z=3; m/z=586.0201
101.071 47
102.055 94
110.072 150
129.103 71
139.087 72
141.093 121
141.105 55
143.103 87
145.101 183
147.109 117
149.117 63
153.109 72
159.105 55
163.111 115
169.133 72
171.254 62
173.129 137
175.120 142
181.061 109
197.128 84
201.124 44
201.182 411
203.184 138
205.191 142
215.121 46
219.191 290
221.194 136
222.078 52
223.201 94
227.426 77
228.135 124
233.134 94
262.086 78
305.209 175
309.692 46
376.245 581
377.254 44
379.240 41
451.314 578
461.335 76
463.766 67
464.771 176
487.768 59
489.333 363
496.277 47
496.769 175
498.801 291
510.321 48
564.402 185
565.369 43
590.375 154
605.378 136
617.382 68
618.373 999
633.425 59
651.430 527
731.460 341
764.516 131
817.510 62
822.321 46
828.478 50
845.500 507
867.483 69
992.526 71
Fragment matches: 451.314: y1 +K(itraq8), 564.402: y2 +L, 651.430: y3 +S, 764.516: y4 +I, 376.245: b1 +(itraq8)-A, 489.333: b2 +L, 618.373: b3 +E, 731.460: b4 +L, 845.500: b5 +N, 992.526: b6 +M(ox), 633.425: y3-18, 828.478: b5-17, 461.335: a2, 590.375: a3, 817.510: a5, 173.129: int. IS-28, 201.124: int. IS, 228.135: int. LN, 262.086: int. NM(ox), 102.055: Imm-E, 305.209: intact tag
Possible peptides:
1) (itraq8)-ALELNM(ox)ISLK(itraq8), probability 99%
Modified residues: an iTRAQ 8-plex tag on the N-terminus, oxidation on M6 and an iTRAQ 8-plex tag on K10 | Theoretical neutral mass: 1755.0426 Da | Mass error: -2.3 ppm | Intensity explained: 54% | Backbone bonds with an ion: 9 of 9 | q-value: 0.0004 | Measured neutral mass: 1755.038 Da

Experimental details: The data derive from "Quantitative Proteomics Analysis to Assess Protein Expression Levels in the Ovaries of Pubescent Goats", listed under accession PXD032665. Sample: Capra hircus. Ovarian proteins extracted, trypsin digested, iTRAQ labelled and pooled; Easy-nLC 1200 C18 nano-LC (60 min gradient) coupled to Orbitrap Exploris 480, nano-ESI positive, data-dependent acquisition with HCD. Sample conditions: strain: Anhui white goat; material: ovary; itraq mix: prepubertal and pubertal ovaries. For digestion, trypsin was used.